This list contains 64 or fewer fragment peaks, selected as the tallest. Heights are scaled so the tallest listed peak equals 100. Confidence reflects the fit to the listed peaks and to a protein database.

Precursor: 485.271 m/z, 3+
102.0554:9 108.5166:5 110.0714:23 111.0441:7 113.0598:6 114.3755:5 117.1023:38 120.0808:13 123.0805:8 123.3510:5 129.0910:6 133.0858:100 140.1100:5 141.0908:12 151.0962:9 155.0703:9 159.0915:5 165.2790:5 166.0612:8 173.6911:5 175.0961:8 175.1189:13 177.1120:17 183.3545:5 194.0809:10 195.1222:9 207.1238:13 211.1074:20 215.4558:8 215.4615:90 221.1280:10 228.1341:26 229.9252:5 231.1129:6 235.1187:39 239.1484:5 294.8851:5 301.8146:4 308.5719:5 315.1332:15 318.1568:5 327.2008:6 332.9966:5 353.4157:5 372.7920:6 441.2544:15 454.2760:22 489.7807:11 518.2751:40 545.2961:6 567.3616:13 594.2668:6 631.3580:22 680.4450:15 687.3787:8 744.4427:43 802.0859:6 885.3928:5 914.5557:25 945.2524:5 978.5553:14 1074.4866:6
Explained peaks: 175.1189 (y1 +R), 518.2751 (y4 +PM[Oxidation]V), 631.3580 (y5 +I), 744.4427 (y6 +L), 441.2544 (y7++ +H), 978.5553 (y8 +P), 489.7807 (y8++), 228.1341 (b2 +VQ), 454.2760 (y4-CH4SO), 567.3616 (y5-CH4SO), 680.4450 (y6-CH4SO), 914.5557 (y8-CH4SO), 211.1074 (b2-NH3), 110.0714 (imm(H)), 120.0808 (imm(F))
Candidates, best first:
  VQFTPHLIPM[Oxidation]VR | 99%
PTMs: oxidation on M10; Bond coverage: 7 of 11; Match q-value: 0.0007; Protein match: N-acetyl-gamma-glutamyl-phosphate reductase (argC, P54899); Location: 233-244; Species: Synechocystis sp.; Residues the ladder does not order: V1-Q2, F3-T4, P9-V11

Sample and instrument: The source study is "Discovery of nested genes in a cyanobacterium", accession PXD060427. Species of origin: Synechocystis sp. PCC 6803. Sample conditions: strain: PCC 6803 wild type; material: cells; genotype: wild type carrying rhamnose-inducible FLAG-tagged protein plasmid; medium: CD medium, high-density cultivation; time: 24 h after rhamnose induction; extract: anti-FLAG co-immunoprecipitation eluate. The peptides result from digestion with trypsin. Recorded on Q Exactive HF. Fragment peaks have been charge-reduced to 1+ wherever their charge could be determined.